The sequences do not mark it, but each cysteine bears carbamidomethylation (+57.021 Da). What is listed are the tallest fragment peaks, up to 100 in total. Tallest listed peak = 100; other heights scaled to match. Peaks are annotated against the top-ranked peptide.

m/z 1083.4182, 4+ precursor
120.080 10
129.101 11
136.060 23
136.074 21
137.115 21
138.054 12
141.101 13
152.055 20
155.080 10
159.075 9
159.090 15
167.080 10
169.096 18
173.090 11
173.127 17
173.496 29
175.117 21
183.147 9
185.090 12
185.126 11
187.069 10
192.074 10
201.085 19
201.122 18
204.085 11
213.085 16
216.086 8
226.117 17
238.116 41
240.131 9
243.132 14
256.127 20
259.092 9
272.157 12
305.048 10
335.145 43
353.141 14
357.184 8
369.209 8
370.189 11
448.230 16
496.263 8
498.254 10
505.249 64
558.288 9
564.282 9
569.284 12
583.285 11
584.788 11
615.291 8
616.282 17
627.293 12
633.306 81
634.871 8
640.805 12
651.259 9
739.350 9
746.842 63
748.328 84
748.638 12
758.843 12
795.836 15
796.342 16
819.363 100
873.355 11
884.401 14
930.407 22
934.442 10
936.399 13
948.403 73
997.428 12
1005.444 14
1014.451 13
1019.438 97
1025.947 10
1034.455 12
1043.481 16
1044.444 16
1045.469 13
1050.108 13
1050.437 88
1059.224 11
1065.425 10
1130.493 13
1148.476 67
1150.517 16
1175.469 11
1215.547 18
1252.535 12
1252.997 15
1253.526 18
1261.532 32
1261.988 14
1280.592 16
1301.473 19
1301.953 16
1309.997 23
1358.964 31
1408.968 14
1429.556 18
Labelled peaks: 175.117 -> y1, 335.145 -> y2, 448.230 -> y3, 505.249 -> y4, 633.306 -> y5, 748.328 -> y6, 819.363 -> y7, 948.403 -> y8, 1019.438 -> y9, 1148.476 -> y10, 758.843 -> y14²⁺, 357.184 -> b3, 583.285 -> b5, 370.189 -> b6²⁺, 1280.592 -> b11, 640.805 -> b11²⁺, 795.836 -> b13²⁺, 616.282 -> y5-NH3, 930.407 -> y8-H2O, 1130.493 -> y10-H2O, 873.355 -> y16-NH3²⁺, 746.842 -> b13-H3PO4²⁺, 936.399 -> b16-H3PO4²⁺, 1301.473 -> b22-H3PO4²⁺, 1358.964 -> b23-H3PO4²⁺, 141.101 -> internal AP-CO, 159.075 -> internal AS, 167.080 -> internal PS-H2O, 169.096 -> internal AP, 173.090 -> internal EA-CO, 173.127 -> internal SL-CO, 185.090 -> internal PS, 187.069 -> internal AD, 201.085 -> internal EA, 201.122 -> internal SL, 213.085 -> internal DP, 238.116 -> internal PAS-H2O, 243.132 -> internal LE, 256.127 -> internal PAS, 272.157 -> internal ASL, 369.209 -> internal PASL, 498.254 -> internal PASLE, 569.284 -> internal PASLEA, 796.342 -> b13²⁺ M+1
Rank 1: REAPERPSLEDT(+79.97)EPS(+79.97)DS(+79.97)GDEMMDPASLEAEADQGLCR (likely); or REAPERPS(+79.97)LEDTEPS(+79.97)DS(+79.97)GDEMMDPASLEAEADQGLCR (unlikely)
Positional isomers that this scan does not fully resolve.
From protein: Non-structural maintenance of chromosomes element 4 homolog A (NSMCE4A, Q9NXX6)
Protein positions: 47-83
Organism: Homo sapiens
Neutral mass: 4329.644 Da

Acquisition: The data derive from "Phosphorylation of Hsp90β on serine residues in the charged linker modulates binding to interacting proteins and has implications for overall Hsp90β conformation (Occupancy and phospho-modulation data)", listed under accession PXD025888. Organism of origin: Homo sapiens. Acquired on Orbitrap Fusion.